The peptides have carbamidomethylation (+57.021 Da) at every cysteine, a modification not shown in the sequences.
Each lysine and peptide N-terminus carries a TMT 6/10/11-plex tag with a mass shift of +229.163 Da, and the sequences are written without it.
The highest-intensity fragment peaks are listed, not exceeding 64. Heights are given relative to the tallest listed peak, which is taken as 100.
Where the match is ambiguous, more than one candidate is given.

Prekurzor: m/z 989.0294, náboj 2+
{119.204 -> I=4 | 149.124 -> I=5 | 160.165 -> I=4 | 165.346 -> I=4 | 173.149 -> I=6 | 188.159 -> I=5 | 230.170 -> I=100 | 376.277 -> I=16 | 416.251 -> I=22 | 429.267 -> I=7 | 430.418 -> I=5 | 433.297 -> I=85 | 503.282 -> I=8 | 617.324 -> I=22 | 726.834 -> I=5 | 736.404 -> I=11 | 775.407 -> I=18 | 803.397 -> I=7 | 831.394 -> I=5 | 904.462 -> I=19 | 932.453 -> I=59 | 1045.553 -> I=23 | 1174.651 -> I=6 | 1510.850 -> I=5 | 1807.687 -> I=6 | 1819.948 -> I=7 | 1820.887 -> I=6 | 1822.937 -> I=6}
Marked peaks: {"y1": 376.277, "y2": 433.297, "y5": 736.404, "y9": 1174.651, "b1": 416.251, "b2": 503.282, "b3": 617.324, "b4": 803.397, "b5": 932.453, "a4": 775.407, "tag ion": 230.170}
Candidates:
1. WSNWEIPVSTDGK [0.99]
Calculated monoisotopic mass: 1976.0409 Da
Mass error: +1.7 ppm
Intensity explained: 75%
Backbone bonds with an ion: 8 of 12
Order taken from the database: I6-V8, S9-D11

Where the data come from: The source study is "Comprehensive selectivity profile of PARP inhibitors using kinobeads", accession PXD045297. In terms of species, the sample is from Homo sapiens. Sample details: material: lysate mix of HEK293, K-562, HepG2 cells and placenta; method: kinobeads pull-down, TMT labelled. Peptides were generated by digestion with trypsin.